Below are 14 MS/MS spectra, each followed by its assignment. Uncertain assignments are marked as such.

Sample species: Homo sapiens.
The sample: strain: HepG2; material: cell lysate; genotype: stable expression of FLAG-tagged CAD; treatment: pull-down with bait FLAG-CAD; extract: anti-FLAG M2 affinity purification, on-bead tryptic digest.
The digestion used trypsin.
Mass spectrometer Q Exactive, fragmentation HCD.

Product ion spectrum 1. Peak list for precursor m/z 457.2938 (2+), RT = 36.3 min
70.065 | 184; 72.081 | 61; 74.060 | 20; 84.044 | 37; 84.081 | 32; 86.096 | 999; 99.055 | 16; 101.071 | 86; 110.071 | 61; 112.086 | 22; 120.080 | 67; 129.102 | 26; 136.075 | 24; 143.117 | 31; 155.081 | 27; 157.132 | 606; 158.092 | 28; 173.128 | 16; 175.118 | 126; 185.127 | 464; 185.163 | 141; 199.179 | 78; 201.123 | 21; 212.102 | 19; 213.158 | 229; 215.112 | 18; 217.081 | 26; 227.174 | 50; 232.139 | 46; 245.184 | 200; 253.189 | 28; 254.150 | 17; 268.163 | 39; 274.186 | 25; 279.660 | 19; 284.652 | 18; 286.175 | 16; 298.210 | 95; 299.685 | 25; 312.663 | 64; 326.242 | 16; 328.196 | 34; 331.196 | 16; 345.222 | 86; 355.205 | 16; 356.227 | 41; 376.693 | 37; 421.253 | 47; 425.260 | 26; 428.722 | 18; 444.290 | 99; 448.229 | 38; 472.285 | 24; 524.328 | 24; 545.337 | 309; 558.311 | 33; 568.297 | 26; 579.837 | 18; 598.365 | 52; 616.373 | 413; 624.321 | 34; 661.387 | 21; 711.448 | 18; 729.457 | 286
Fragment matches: y1+ +R at 175.118; y2+ +G at 232.139; y3+ +L at 345.222; y4+ +V at 444.290; y5+ +T at 545.337; y6+ +A at 616.373; y7+ +L at 729.457; b2+ +AL at 185.127; b3+ +L at 298.210; y1-NH3+ at 158.092; y2-NH3+ at 215.112; y3-NH3+ at 328.196; y6-H2O+ at 598.365; y6-H2O++ at 299.685; y7-H2O+ at 711.448; y7-H2O++ at 356.227; a2+ at 157.132; int. TV-CO at 173.128; int. VL-CO at 185.163; int. LL-CO at 199.179; int. TV at 201.123; int. VL at 213.158; int. LL at 227.174; int. LAT-H2O at 268.163; int. LAT at 286.175; immonium V at 72.081; immonium T at 74.060; immonium L/I at 86.096; immonium R-NH3 at 112.086
Interpretation: ALLATVLGR
P(correct): 99%
PTMs: none; Bond coverage: 7 of 8; Precursor neutral mass: 912.573 Da

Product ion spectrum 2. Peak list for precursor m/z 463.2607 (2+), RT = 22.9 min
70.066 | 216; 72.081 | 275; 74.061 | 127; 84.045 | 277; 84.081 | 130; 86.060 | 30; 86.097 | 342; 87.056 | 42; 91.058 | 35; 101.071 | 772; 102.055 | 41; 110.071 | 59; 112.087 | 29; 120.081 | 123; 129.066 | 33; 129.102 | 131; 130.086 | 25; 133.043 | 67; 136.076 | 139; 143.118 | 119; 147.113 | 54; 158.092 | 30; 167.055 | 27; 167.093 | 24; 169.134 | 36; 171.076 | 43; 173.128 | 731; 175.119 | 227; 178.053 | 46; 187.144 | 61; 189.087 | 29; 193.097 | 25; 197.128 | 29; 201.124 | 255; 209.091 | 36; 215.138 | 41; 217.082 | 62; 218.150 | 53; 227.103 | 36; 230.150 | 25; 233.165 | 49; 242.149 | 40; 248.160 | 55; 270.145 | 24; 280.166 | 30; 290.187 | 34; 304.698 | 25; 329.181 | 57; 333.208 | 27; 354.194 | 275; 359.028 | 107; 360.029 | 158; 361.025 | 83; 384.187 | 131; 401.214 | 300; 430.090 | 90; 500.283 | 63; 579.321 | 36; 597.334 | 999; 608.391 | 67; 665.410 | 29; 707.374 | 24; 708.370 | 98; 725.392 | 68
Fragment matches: y1+ +R at 175.119; y3+ +PE at 401.214; y4+ +V at 500.283; y5+ +P at 597.334; y6+ +Q at 725.392; b2+ +SL at 201.124; b3+ +Q at 329.181; y1-NH3+ at 158.092; y3-NH3+ at 384.187; y5-H2O+ at 579.321; y6-H2O+ at 707.374; y6-NH3+ at 708.370; y6-H2O++ at 354.194; a2+ at 173.128; int. PV-CO at 169.134; int. PV at 197.128; int. PE-H2O at 209.091; int. PE at 227.103; int. LQ at 242.149; immonium P at 70.066; immonium V at 72.081; immonium E-H2O at 84.045; immonium L/I at 86.097; immonium Q at 101.071; immonium E at 102.055; immonium R-NH3 at 112.087
Interpretation: SLQPVPER
P(correct): 99%
PTMs: none; Bond coverage: 5 of 7; Precursor neutral mass: 924.507 Da

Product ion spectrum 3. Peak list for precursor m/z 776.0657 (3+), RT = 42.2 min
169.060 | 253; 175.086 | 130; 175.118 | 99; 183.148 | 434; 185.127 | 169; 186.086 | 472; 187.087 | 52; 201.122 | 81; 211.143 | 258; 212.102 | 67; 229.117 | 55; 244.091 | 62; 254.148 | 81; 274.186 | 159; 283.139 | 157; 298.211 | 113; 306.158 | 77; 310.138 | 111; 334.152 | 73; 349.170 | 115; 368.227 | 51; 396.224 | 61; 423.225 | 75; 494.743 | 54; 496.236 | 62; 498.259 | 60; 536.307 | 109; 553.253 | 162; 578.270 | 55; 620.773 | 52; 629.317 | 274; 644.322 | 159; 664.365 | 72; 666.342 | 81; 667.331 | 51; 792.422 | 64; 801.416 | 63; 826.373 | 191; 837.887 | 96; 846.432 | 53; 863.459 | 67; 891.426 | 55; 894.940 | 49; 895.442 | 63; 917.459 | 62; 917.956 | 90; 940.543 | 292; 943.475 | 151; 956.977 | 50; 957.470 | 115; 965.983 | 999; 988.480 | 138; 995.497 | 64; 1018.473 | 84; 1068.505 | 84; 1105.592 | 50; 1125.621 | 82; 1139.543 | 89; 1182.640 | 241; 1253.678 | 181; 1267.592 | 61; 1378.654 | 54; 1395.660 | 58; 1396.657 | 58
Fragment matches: y3+ +SDK at 349.170; y4+ +F at 496.236; y5+ +G at 553.253; y6+ +L at 666.342; y7+ +C(cam) at 826.373; y8+ +K(glut) at 1068.505; y9+ +A at 1139.543; y10+ +Q at 1267.592; y11+ +Q at 1395.660; y15++ at 917.459; y16++ +P at 965.983; b2+ +GQ at 186.086; b3+ +P at 283.139; b4+ +L at 396.224; y11-NH3+ at 1378.654; y16-H2O++ at 956.977; y16-NH3++ at 957.470; b2-NH3+ at 169.060; b8-NH3+ at 801.416; a4+ at 368.227; int. PPD at 310.138; int. LPPD at 423.225; int. PPDLL at 536.307; int. PPDLLQ at 664.365; y15++ isotope at 917.956; y11+ isotope at 1396.657
Interpretation: GQPLPPDLLQQAK(glut)C(cam)LGFSDK
P(correct): 85%
PTMs: glutarylation on K13 and carbamidomethylation on C14; Bond coverage: 13 of 19; Precursor neutral mass: 2325.175 Da

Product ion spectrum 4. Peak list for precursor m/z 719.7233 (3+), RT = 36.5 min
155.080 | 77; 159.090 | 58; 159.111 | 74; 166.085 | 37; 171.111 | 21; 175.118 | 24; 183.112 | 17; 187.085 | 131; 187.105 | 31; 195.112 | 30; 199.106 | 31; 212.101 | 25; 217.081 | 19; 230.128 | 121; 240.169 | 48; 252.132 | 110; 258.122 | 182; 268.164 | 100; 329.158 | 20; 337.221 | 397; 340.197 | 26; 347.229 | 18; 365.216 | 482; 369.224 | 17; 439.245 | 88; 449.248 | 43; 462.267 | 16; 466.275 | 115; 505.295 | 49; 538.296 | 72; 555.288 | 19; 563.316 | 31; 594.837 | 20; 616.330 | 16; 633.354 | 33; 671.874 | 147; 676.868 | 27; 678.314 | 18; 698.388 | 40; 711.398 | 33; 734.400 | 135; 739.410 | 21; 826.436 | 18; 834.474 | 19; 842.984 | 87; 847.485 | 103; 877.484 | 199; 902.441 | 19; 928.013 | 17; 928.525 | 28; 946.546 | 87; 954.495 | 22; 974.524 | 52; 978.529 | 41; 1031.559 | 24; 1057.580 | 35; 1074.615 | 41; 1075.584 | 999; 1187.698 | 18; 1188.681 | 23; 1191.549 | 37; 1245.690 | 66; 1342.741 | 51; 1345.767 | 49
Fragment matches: y3+ +SLK at 347.229; y5+ +GT at 505.295; y6+ +Q at 633.354; y7+ +T at 734.400; y8+ +I at 847.485; y9+ +V at 946.546; y10+ +Q at 1074.615; y11+ +I at 1187.698; y13+ +GT at 1345.767; y15++ +PK(glut) at 842.984; b2+ +AW at 258.122; b3+ +A at 329.158; y6-NH3+ at 616.330; y10-NH3+ at 1057.580; y15-NH3++ at 834.474; y16-H2O++ at 877.484; a2+ at 230.128; immonium W at 159.090
Interpretation: AWAGSPK(glut)GTIQVITQGTSLK
P(correct): 90%
PTMs: glutarylation on K7; Bond coverage: 12 of 19; Precursor neutral mass: 2156.148 Da

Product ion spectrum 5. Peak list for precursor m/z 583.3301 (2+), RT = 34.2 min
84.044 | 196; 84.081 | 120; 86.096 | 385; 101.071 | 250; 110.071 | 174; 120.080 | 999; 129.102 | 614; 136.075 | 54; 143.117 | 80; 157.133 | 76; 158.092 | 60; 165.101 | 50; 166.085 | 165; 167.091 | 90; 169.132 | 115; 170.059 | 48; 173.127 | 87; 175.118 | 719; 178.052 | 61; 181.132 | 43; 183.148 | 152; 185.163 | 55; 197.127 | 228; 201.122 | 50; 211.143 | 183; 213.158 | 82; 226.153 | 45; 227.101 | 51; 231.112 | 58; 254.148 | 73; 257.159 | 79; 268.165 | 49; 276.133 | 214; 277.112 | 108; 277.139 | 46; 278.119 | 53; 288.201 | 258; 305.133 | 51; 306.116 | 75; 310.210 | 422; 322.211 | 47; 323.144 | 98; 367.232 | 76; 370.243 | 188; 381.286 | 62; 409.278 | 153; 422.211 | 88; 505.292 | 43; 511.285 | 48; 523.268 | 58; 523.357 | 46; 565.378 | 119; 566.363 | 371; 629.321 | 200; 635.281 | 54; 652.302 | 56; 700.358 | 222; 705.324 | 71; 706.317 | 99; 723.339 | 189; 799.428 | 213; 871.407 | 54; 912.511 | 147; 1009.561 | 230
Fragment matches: y1+ +R at 175.118; y2+ +L at 288.201; y5+ +PED at 629.321; y6+ +A at 700.358; y7+ +V at 799.428; y8+ +L at 912.511; y9+ +P at 1009.561; b2+ +(cam)-VP at 254.148; b3+ +L at 367.232; y1-NH3+ at 158.092; a1+ at 129.102; a2+ at 226.153; int. VAP at 268.165; int. PLV at 310.210; immonium E-H2O at 84.044; immonium L/I at 86.096
Interpretation: (cam)-VPLVAPEDLR
P(correct): 85%
PTMs: carbamidomethylation on the N-terminus; Bond coverage: 7 of 9; Precursor neutral mass: 1164.646 Da

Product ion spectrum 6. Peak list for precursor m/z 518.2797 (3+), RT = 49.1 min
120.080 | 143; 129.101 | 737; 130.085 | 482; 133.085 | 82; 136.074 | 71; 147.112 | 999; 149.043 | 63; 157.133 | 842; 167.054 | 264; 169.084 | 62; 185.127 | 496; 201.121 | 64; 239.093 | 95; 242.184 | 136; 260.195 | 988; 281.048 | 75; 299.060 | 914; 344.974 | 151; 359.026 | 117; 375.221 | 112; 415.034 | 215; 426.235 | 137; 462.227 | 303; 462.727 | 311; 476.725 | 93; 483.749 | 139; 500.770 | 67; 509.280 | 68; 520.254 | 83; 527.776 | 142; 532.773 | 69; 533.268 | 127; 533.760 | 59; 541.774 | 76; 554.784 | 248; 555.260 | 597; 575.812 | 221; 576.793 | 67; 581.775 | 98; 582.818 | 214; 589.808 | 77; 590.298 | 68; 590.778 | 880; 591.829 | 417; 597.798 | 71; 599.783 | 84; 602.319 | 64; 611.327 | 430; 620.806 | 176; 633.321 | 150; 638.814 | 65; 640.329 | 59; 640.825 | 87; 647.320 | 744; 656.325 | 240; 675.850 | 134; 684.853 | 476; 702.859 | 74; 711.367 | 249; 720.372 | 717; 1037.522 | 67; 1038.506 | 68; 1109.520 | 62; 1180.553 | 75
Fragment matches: y1+ +K at 147.112; y2+ +I at 260.195; y3+ +D at 375.221; y12++ at 684.853; y13++ +A at 720.372; b2+ +LA at 185.127; y1-H2O+ at 129.101; y1-NH3+ at 130.085; y2-H2O+ at 242.184; y11-H2O++ at 640.329; y11-NH3++ at 640.825; y12-H2O++ at 675.850; y13-H2O++ at 711.367; a2+ at 157.133; immonium F at 120.080
Interpretation: LAADFSVPLIIDIK with a calcium ion in place of two protons (+37.947 Da); the site is not settled
P(correct): 40%
Precursor neutral mass: 1551.817 Da

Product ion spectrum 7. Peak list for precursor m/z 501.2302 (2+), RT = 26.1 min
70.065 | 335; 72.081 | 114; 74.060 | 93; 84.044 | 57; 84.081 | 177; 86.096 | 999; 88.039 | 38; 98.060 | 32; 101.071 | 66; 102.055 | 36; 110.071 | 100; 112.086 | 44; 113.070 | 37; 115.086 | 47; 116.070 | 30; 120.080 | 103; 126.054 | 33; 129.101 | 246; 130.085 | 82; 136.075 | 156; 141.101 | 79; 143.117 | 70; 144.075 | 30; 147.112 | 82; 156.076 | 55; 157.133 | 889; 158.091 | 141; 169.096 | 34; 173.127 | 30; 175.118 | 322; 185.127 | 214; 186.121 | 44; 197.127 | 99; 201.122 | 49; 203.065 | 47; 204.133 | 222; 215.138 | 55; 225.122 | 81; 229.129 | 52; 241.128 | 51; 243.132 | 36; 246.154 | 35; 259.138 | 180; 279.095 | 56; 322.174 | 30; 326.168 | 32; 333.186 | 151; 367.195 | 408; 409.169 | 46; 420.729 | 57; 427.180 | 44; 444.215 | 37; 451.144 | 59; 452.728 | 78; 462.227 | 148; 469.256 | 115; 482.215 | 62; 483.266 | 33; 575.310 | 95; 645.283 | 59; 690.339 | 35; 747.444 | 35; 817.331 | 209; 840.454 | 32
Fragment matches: no assignments
Interpretation: no peptide assigned
Precursor neutral mass: 1000.446 Da

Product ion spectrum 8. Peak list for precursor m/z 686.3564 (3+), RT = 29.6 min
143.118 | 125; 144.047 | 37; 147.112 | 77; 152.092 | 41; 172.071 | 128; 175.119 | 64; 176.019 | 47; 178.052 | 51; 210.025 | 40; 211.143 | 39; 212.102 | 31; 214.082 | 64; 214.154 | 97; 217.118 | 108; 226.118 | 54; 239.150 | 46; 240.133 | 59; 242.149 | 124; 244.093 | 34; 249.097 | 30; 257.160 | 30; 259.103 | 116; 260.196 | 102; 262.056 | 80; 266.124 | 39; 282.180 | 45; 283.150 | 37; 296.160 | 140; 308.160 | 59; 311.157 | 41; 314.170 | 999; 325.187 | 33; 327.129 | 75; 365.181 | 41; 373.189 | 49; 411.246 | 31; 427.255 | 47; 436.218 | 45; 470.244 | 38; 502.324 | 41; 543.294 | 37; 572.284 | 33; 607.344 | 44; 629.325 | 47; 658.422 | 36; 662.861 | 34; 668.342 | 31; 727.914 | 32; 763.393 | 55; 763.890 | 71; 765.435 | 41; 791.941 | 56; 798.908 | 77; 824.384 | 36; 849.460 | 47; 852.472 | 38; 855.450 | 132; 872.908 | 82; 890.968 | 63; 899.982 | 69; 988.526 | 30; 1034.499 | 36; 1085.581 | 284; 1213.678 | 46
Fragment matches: y1+ +K at 147.112; y2+ +I at 260.196; y4+ +IE at 502.324; y9+ at 988.526; y10+ +P at 1085.581; y10++ at 543.294; y11+ +K at 1213.678; y11++ at 607.344; y13++ +LQ at 727.914; y15++ +GA at 791.941; y16++ +D at 849.460; y17++ +T at 899.982; b2+ +(cam)-SN at 259.103; y12-NH3++ at 662.861; y17-H2O++ at 890.968; int. GAL at 242.149; int. DGA at 244.093
Interpretation: (cam)-SNTDGALQKPSNEGVIEIK
P(correct): 65%
Precursor neutral mass: 2056.047 Da

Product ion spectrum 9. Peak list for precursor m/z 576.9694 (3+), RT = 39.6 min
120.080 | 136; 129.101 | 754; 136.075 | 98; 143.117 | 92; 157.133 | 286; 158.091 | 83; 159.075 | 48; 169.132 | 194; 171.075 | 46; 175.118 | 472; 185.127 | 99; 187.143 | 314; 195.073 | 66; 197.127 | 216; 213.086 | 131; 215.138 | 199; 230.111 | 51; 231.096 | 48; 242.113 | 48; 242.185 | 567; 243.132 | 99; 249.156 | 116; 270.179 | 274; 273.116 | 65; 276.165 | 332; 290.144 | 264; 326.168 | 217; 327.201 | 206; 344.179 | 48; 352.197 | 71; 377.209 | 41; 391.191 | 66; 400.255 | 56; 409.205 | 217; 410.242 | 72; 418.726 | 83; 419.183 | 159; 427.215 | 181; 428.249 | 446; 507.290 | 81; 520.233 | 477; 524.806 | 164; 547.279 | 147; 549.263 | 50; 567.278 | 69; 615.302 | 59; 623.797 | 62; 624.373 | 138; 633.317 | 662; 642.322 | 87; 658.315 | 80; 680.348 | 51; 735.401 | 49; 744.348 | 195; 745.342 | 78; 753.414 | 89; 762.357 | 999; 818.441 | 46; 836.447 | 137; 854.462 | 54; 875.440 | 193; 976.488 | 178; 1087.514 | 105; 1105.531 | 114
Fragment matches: y1+ +R at 175.118; y2+ +D at 290.144; y3+ +E at 419.183; y4+ +T at 520.233; y5+ +L at 633.317; y6+ +E at 762.357; y7+ +I at 875.440; y8+ +T at 976.488; y9+ +E at 1105.531; b2+ +(cam)-VL at 270.179; b3+ +G at 327.201; b4+ +T at 428.249; b6+ +PV at 624.373; b7+ +E at 753.414; b8+ +T at 854.462; y1-NH3+ at 158.091; y2-NH3+ at 273.116; y5-H2O+ at 615.302; y6-H2O+ at 744.348; y9-H2O+ at 1087.514; y11-H2O++ at 642.322; b4-H2O+ at 410.242; b5-H2O+ at 507.290; b7-H2O+ at 735.401; b8-H2O+ at 836.447; a1+ at 129.101; a2+ at 242.185; a4+ at 400.255; int. GT at 159.075; int. PV-CO at 169.132; int. TI-CO at 187.143; int. PV at 197.127; int. ET-H2O at 213.086; int. TI at 215.138; int. ET at 231.096; int. IE at 243.132; int. PVE at 326.168; int. ETI at 344.179; int. TPVE at 427.215
Interpretation: (cam)-VLGTPVETIELTEDR
P(correct): 65%
Precursor neutral mass: 1727.886 Da

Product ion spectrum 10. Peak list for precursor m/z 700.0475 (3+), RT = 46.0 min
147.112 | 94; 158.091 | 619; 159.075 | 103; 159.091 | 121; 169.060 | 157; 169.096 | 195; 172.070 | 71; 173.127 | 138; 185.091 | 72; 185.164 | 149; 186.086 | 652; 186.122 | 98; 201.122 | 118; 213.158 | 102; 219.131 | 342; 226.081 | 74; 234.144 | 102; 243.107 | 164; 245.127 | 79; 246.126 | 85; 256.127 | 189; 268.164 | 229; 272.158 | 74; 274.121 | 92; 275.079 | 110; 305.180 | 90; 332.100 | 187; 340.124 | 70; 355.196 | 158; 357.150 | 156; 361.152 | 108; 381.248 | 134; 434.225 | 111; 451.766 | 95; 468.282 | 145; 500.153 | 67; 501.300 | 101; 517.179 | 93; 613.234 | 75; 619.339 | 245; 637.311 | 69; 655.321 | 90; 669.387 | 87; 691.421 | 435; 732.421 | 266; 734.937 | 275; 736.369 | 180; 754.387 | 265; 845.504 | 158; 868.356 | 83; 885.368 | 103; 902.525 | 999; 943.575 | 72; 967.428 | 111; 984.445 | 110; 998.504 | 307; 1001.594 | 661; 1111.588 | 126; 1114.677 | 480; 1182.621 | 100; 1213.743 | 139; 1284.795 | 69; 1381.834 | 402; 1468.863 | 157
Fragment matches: y1+ +K at 147.112; y2+ +S at 234.144; y3+ +A at 305.180; y4+ +E at 434.225; y5+ +K(cam) at 619.339; y6+ +L at 732.421; y7+ +L at 845.504; y8+ +G at 902.525; y8++ at 451.766; y9+ +V at 1001.594; y9++ at 501.300; y10+ +I at 1114.677; y11+ +V at 1213.743; y13+ +PA at 1381.834; y13++ at 691.421; y14+ +S at 1468.863; y14++ at 734.937; b2+ +NA at 186.086; b3+ +G at 243.107; b4+ +N at 357.150; b5+ +C(cam) at 517.179; b10+ at 984.445; b2-NH3+ at 169.060; b3-NH3+ at 226.081; b4-NH3+ at 340.124; b5-NH3+ at 500.153; b6-NH3+ at 613.234; b9-NH3+ at 868.356; b10-NH3+ at 967.428; a2+ at 158.091; int. AS at 159.075; int. PA at 169.096; int. GN at 172.070; int. LS-CO at 173.127; int. SP at 185.091; int. VI-CO at 185.164; int. LS at 201.122; int. VI at 213.158; int. C(cam)L-CO at 246.126; int. SPA at 256.127; int. PAV at 268.164; int. C(cam)L at 274.121; int. NC(cam) at 275.079; int. GNC(cam) at 332.100; int. SPAV at 355.196; int. C(cam)LS at 361.152; int. PAVI at 381.248
Interpretation: NAGNC(cam)LSPAVIVGLLK(cam)EASK
P(correct): 70%
Precursor neutral mass: 2097.121 Da

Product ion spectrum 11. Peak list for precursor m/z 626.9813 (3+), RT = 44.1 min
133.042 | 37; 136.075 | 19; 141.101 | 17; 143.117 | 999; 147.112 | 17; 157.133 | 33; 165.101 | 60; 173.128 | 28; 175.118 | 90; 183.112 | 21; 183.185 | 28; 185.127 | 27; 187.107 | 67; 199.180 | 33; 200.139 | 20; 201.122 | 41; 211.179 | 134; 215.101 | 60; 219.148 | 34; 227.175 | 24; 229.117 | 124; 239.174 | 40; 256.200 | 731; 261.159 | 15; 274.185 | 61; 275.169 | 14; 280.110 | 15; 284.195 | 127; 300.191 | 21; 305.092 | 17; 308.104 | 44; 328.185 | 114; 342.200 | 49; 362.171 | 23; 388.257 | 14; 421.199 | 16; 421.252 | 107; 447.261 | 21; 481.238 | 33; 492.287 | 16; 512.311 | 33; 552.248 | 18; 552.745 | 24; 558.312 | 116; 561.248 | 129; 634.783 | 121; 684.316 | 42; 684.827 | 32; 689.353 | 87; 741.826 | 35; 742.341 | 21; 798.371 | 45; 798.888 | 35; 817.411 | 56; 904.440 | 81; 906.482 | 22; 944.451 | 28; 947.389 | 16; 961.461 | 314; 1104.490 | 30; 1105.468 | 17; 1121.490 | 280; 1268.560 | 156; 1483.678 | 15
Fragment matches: y1+ +R at 175.118; y2+ +V at 274.185; y3+ +F at 421.252; y4+ +H at 558.312; y5+ +M at 689.353; y6+ +Q at 817.411; y7+ +S at 904.440; y8+ +G at 961.461; y8++ at 481.238; y9+ +C(cam) at 1121.490; y9++ at 561.248; y10+ +F at 1268.560; y10++ at 634.783; y11++ +V at 684.316; y12++ +D at 741.826; y13++ +L at 798.371; b2+ +(cam)-LI at 284.195; y9-H2O++ at 552.248; a1+ at 143.117; a2+ at 256.200; int. DV-CO at 187.107; int. IL-CO at 199.180; int. LD-CO at 201.122; int. DV at 215.101; int. IL at 227.175; int. LD at 229.117; int. FC(cam)-CO at 280.110; int. C(cam)GS at 305.092; int. FC(cam) at 308.104; int. LDV at 328.185; int. ILD at 342.200; int. DVF at 362.171; immonium C(cam) at 133.042; y9-H2O++ isotope at 552.745
Interpretation: (cam)-LILDVFC(cam)GSQMHFVR
P(correct): 65%
Precursor neutral mass: 1877.922 Da

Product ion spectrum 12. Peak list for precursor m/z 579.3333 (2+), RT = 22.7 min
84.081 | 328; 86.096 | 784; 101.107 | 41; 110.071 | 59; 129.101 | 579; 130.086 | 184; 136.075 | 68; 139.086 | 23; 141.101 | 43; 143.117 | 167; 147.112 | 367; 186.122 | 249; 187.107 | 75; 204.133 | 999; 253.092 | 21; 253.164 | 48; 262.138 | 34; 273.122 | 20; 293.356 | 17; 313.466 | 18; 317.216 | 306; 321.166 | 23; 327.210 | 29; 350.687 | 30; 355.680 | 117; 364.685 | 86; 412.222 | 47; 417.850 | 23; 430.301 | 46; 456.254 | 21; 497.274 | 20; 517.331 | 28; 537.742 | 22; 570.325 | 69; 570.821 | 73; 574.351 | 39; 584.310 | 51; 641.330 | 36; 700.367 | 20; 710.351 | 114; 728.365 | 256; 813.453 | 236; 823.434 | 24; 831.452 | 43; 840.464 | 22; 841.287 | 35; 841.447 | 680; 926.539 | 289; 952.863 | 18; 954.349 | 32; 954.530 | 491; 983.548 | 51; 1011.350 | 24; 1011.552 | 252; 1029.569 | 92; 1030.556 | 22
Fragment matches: y1+ +K at 147.112; y2+ +G at 204.133; y3+ +L at 317.216; y4+ +L at 430.301; y5+ +S at 517.331; y6+ +G at 574.351; y8+ +EQ at 831.452; b2+ +(cam)-LR at 327.210; b3+ +E at 456.254; b4+ +Q at 584.310; b5+ +G at 641.330; b5++ at 321.166; b6+ +S at 728.365; b6++ at 364.685; b7+ +L at 841.447; b8+ +L at 954.530; b9+ +G at 1011.552; y1-H2O+ at 129.101; y1-NH3+ at 130.086; y2-H2O+ at 186.122; y2-NH3+ at 187.107; b6-H2O+ at 710.351; b6-H2O++ at 355.680; b7-H2O+ at 823.434; b7-H2O++ at 412.222; b9-H2O++ at 497.274; a1+ at 143.117; a6+ at 700.367; a7+ at 813.453; a8+ at 926.539; precursor-H2O++ at 570.325; precursor-NH3++ at 570.821; immonium K-NH3 at 84.081; immonium L/I at 86.096; immonium K at 101.107
Interpretation: (cam)-LREQGSLLGK
P(correct): 70%
Precursor neutral mass: 1156.652 Da

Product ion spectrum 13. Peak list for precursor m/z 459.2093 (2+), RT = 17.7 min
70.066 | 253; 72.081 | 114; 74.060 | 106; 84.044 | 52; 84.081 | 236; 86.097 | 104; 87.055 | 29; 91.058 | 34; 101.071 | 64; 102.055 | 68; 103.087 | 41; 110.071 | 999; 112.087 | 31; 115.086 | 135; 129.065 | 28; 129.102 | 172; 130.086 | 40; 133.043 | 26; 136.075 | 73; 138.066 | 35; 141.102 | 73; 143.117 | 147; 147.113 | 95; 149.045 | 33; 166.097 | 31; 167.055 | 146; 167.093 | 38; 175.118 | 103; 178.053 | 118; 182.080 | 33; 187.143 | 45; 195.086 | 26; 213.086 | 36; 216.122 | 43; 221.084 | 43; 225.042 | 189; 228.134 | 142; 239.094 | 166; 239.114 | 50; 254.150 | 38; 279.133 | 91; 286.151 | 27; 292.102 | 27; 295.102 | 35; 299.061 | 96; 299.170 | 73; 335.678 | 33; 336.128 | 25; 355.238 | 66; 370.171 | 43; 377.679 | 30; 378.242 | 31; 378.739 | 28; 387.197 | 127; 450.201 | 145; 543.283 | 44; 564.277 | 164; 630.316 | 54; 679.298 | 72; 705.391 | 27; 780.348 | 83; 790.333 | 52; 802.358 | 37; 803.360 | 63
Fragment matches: y1+ +Y at 182.080; y2+ +P at 279.133; y4+ +ER at 564.277; y5+ +D at 679.298; y6+ +T at 780.348; b2+ +HT at 239.114; b3-H2O+ at 336.128; precursor-H2O++ at 450.201; immonium P at 70.066; immonium T at 74.060; immonium E-H2O at 84.044; immonium E at 102.055; immonium H at 110.071; immonium R-NH3 at 112.087; immonium Y at 136.075
Interpretation: HTDERPY
P(correct): 70%
Precursor neutral mass: 916.404 Da

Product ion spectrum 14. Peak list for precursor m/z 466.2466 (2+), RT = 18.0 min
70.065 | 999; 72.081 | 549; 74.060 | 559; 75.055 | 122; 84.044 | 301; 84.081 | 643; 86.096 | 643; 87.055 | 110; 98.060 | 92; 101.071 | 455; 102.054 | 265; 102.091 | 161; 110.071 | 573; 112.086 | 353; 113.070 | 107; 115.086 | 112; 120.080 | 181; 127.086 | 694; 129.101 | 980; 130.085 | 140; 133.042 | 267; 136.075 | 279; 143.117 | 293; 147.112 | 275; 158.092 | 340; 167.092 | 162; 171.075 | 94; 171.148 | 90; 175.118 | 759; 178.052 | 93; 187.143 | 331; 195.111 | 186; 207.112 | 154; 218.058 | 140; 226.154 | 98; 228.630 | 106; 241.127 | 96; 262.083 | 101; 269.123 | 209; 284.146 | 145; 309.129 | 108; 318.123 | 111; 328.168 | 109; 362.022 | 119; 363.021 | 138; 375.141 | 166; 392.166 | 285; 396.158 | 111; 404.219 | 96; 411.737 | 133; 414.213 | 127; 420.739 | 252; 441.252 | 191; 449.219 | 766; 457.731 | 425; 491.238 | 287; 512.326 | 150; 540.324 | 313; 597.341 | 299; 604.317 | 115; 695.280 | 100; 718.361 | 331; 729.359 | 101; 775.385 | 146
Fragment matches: y1+ +R at 175.118; y3+ +GC(cam) at 392.166; y4+ +V at 491.238; y5+ +I at 604.317; y6+ +N at 718.361; y7+ +G at 775.385; b3+ +RGN at 328.168; b4+ +I at 441.252; b5+ +V at 540.324; b6+ +G at 597.341; y1-NH3+ at 158.092; y2-NH3+ at 318.123; y3-NH3+ at 375.141; a5+ at 512.326; precursor-NH3++ at 457.731; immonium V at 72.081; immonium L/I at 86.096; immonium N at 87.055; immonium R-NH3 at 112.086; immonium C(cam) at 133.042
Interpretation: RGNIVGC(cam)R
P(correct): 99%
PTMs: carbamidomethylation on C7; Bond coverage: 7 of 7; Precursor neutral mass: 930.479 Da